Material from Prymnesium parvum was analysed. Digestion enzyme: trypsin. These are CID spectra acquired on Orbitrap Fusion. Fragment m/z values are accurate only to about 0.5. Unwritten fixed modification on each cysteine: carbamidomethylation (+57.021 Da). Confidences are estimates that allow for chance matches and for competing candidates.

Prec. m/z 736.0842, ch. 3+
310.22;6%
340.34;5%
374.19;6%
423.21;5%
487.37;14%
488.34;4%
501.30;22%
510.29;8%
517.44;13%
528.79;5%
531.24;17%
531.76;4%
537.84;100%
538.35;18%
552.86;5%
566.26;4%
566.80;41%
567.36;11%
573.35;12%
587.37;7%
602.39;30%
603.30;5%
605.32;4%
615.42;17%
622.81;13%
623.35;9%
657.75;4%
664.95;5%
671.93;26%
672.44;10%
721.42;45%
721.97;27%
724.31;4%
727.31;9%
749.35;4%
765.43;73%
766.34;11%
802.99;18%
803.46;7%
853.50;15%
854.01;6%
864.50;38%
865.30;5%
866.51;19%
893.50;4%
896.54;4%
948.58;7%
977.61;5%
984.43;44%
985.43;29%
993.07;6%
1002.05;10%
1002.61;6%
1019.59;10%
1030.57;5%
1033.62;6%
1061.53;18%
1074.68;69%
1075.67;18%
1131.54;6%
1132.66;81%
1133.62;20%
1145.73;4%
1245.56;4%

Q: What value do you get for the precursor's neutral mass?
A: The calculation (m/z − 1.00728) × 3 returns 2205.231 Da.

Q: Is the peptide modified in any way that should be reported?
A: None.

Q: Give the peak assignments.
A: 537.84 is y10^2, 1132.66 is b10, 765.43 is y7, 1074.68 is y10, 721.42 is b13^2, 566.80 is b10^2, 864.50 is y8, 602.39 is y6, 671.93 is b12^2, 501.30 is y5, 1133.62 is b10 13C, 802.99 is b14^2, 1075.67 is y10 13C, 1061.53 is b9, 531.24 is b9^2, 615.42 is b11^2, 853.50 is b15^2, 573.35 is y11^2, 766.34 is y7 13C, 1002.05 is b18^2, 948.58 is b8, 1033.62 is a9, 993.07 is b18-H2O^2, 528.79 is y10-H2O^2, 603.30 is y6 13C, 977.61 is y9, 865.30 is y8 13C, 1030.57 is b19^2, 423.21 is b4-H2O, 1145.73 is y11

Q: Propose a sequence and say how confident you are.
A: VLIDHIQEIAPLVYTPTVGK 99%